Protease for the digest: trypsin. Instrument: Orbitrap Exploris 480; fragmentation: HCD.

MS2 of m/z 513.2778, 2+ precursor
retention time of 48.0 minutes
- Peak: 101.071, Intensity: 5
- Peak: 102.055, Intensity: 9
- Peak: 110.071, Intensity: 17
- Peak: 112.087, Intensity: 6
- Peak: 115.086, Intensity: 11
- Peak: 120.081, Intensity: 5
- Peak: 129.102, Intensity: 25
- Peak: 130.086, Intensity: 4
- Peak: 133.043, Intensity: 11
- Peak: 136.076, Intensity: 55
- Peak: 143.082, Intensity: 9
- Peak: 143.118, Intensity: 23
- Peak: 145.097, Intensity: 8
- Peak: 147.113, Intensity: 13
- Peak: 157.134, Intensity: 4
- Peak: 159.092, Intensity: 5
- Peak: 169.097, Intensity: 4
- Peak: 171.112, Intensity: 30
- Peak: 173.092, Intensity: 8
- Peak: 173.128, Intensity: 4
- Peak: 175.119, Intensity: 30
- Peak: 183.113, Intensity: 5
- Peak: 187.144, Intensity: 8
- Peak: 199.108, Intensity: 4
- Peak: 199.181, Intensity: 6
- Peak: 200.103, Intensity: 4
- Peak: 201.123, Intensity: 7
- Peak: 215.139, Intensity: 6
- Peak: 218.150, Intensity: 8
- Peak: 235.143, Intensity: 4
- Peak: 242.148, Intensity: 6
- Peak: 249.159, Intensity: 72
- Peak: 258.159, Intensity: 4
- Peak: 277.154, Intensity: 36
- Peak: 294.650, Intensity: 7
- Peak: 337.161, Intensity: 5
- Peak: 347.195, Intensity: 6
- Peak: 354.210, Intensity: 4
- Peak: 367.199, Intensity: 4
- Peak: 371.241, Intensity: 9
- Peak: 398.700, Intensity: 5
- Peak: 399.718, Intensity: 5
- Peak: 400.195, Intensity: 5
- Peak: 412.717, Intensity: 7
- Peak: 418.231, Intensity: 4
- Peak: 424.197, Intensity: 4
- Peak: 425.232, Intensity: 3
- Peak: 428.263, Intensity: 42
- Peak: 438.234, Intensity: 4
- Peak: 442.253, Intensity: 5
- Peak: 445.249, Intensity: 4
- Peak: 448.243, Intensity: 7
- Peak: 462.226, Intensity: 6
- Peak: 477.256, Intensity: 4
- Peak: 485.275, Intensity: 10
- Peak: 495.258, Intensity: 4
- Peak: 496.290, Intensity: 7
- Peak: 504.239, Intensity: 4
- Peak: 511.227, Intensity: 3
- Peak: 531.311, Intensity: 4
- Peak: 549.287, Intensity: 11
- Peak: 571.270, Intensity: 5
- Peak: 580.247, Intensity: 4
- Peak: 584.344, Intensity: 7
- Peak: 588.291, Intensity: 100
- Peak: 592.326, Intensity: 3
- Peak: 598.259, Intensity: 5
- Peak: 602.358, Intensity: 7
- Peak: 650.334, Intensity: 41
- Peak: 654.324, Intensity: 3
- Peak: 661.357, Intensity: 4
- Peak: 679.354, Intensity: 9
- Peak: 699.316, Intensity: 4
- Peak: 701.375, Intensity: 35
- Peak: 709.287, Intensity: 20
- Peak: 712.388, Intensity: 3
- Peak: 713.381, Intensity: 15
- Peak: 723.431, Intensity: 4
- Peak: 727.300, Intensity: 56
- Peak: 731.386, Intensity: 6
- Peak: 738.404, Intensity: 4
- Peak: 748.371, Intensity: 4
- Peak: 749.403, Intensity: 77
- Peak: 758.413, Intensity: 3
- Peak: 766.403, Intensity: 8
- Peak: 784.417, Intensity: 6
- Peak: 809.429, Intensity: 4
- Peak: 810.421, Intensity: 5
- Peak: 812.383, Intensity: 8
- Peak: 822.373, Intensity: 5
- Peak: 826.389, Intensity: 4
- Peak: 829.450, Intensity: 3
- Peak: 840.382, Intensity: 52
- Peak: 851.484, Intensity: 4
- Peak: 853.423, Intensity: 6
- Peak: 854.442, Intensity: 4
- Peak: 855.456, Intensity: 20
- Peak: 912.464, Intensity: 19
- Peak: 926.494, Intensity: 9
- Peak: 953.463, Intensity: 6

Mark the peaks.
y1 +K = 147.113, y2 +A = 218.150, y3 +E = 347.195, y4 +T = 448.243, y5 +T = 549.287, y6 +T = 650.334, y7 +V = 749.403, y8 +Y = 912.464, b2 +LY = 277.154, y1-H2O = 129.102, y1-NH3 = 130.086, y2-NH3 = 201.123, y7-H2O = 731.386, b6-H2O = 661.357, a2 = 249.159, Imm-E = 102.055, Imm-Y = 136.076

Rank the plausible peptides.
#1 LYVTTTEAK (secure, 99%)
Likely co-fragmented peptide: AAGHSSSEIIC[+57.0215]GPVR (3+), giving b2 = 143.082, y1 = 175.119, b3 = 200.103, b4 = 337.161, y3 = 371.241, b5 = 424.197, y4 = 428.263, b6 = 511.227, y5 = 588.291, b7 = 598.259, y6 = 701.375, b8 = 727.300, b9 = 840.382, b10 = 953.463